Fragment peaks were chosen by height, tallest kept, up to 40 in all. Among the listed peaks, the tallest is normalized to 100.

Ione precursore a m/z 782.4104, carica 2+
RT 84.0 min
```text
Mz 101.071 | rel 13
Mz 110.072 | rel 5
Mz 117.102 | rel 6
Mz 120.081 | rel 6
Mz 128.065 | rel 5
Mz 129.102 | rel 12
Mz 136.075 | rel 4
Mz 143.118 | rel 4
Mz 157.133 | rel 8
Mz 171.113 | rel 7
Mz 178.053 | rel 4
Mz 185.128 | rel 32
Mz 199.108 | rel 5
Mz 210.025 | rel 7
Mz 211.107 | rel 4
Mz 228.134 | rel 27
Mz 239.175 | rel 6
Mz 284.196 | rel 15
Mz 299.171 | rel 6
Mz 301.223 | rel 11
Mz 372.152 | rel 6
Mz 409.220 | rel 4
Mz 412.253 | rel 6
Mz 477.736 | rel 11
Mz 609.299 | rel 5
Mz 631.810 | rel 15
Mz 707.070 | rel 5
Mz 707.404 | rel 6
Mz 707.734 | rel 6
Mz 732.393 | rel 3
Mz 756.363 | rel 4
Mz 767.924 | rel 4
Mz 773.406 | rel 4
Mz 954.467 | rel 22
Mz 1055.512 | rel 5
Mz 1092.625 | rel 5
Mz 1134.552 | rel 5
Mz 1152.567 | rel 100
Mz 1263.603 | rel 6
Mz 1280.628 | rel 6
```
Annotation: 1152.57 (y10); 185.13 (b2); 228.13 (internal-VQ); 954.47 (y8); 284.20 (b3); 631.81 (y11-H2O++); 101.07 (imm. Q); 477.74 (y8++); 157.13 (a2); 171.11 (internal-AV); 120.08 (imm. F); 1263.60 (y11-NH3); 412.25 (b4); 707.40 (b7); 299.17 (internal-AVQ); 1280.63 (y11); 1134.55 (y10-H2O); 1055.51 (y9); 199.11 (internal-PT); 609.30 (y5); 756.36 (y6); 143.12 (internal-AV-CO); 409.22 (y3); 773.41 (parent-H2O++)
Sequence: LAVQPTPTFAERSF - firm, 99%
PTMs: none; Calculated mass: 1562.8093 Da; Intensity explained: 77%; Source protein: Microtubule-associated serine/threonine-protein kinase 3 (MAST3, O60307); Protein positions: 714-727; Species: Homo sapiens; Observed mass: 1562.806 Da; Order taken from the database: L1-A2, A10-E11, R12-F14

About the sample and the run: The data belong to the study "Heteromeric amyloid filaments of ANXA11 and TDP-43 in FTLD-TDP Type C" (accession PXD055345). This one is from Homo sapiens. Digestion was done with chymotrypsin. Acquisition details: instrument Q Exactive Plus, fragmentation HCD.